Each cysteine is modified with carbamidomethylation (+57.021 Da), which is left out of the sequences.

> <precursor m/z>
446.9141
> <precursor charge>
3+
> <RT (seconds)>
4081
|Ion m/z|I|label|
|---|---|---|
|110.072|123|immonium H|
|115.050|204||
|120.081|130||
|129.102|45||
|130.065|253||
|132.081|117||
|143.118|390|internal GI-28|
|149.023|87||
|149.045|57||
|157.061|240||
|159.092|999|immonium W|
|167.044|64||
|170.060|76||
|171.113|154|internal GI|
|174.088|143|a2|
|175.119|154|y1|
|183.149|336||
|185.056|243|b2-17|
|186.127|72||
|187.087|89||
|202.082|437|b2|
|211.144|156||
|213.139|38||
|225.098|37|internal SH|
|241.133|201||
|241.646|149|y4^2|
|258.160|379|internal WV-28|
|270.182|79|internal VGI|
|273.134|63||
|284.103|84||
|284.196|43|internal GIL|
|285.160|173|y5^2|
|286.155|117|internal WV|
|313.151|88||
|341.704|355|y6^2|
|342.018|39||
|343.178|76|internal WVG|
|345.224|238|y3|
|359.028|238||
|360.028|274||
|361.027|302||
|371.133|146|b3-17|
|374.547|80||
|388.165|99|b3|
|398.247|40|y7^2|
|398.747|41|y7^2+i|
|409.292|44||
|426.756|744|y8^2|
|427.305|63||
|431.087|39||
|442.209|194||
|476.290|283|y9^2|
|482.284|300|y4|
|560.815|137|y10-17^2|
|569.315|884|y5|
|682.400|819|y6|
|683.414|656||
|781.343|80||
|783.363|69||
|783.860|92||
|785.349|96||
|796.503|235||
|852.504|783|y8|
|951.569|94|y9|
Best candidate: SNWVGILSHGLR (confidence 0.99)
Mods: none
Theoretical neutral mass: 1337.7204 Da
Error: +0.0 ppm
Cleavages seen: 9 of 11
Protein match: Poly [ADP-ribose] polymerase 2 (PARP2, Q9UGN5)
Taxon: Homo sapiens
Neutral mass: 1337.720 Da
Residues the ladder does not order: S1-N2, G10-L11

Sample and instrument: The origin of the sample is Homo sapiens. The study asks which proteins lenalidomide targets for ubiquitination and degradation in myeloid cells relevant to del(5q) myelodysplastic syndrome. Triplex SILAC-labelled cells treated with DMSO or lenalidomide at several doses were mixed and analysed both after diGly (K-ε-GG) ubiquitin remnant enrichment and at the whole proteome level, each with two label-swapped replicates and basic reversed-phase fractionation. Recorded for this sample: extract: whole proteome; method: triplex SILAC (light/medium/heavy), basic reversed-phase fractionation, Q Exactive; silac mix: light DMSO, medium lenalidomide 1 uM, heavy lenalidomide 10 uM; fraction: 02. The experiment used HCD for fragmentation.